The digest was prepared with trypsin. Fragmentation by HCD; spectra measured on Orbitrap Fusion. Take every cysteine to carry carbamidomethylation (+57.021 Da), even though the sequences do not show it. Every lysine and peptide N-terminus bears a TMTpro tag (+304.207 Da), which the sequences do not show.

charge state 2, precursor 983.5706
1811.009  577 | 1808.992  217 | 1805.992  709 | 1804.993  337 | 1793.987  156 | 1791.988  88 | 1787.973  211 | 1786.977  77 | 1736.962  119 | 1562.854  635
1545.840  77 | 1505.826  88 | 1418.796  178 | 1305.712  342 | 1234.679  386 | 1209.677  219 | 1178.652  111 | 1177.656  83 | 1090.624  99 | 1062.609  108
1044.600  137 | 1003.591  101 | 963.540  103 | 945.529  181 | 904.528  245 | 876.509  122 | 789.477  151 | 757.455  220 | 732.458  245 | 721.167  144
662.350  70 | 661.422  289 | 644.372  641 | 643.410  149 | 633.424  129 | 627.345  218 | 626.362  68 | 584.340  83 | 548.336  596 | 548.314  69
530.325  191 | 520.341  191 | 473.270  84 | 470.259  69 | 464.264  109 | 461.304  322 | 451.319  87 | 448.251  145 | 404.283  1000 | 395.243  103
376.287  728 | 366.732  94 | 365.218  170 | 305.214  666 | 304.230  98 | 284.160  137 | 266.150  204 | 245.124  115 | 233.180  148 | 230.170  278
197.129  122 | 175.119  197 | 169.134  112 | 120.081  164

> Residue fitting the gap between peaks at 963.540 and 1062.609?
They sit 99.069 apart, and that matches valine (V) (residue mass 99.068).

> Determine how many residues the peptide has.
17 residues in total.

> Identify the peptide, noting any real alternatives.
- VGSLAGSSVFLPVSVSR	almost certain, 99%

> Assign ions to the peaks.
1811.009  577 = ? | 1808.992  217 = ? | 1805.992  709 = ? | 1804.993  337 = ? | 1793.987  156 = ? | 1791.988  88 = ? | 1787.973  211 = ? | 1786.977  77 = ? | 1736.962  119 = ? | 1562.854  635 = y16
1545.840  77 = ? | 1505.826  88 = y15 | 1418.796  178 = y14 | 1305.712  342 = y13 | 1234.679  386 = y12 | 1209.677  219 = b10 | 1178.652  111 = y11+i | 1177.656  83 = y11 | 1090.624  99 = y10 | 1062.609  108 = b9
1044.600  137 = b9-18 | 1003.591  101 = y9 | 963.540  103 = b8 | 945.529  181 = b8-18 | 904.528  245 = y8 | 876.509  122 = b7 | 789.477  151 = b6 | 757.455  220 = y7 | 732.458  245 = b5 | 721.167  144 = ?
662.350  70 = ? | 661.422  289 = b4 | 644.372  641 = y6 | 643.410  149 = b4-18 | 633.424  129 = a4 | 627.345  218 = y6-17 | 626.362  68 = y6-18 | 584.340  83 = ? | 548.336  596 = b3 | 548.314  69 = ?
530.325  191 = b3-18 | 520.341  191 = a3 | 473.270  84 = ? | 470.259  69 = int(PVSVS) | 464.264  109 = ? | 461.304  322 = b2 | 451.319  87 = ? | 448.251  145 = y4 | 404.283  1000 = b1 | 395.243  103 = ?
376.287  728 = a1 | 366.732  94 = ? | 365.218  170 = ? | 305.214  666 = cleaved tag | 304.230  98 = ? | 284.160  137 = int(PVS) | 266.150  204 = int(PVS-18) | 245.124  115 = y2-17 | 233.180  148 = ? | 230.170  278 = ?
197.129  122 = int(PV) | 175.119  197 = y1 | 169.134  112 = int(PV-28) | 120.081  164 = F immonium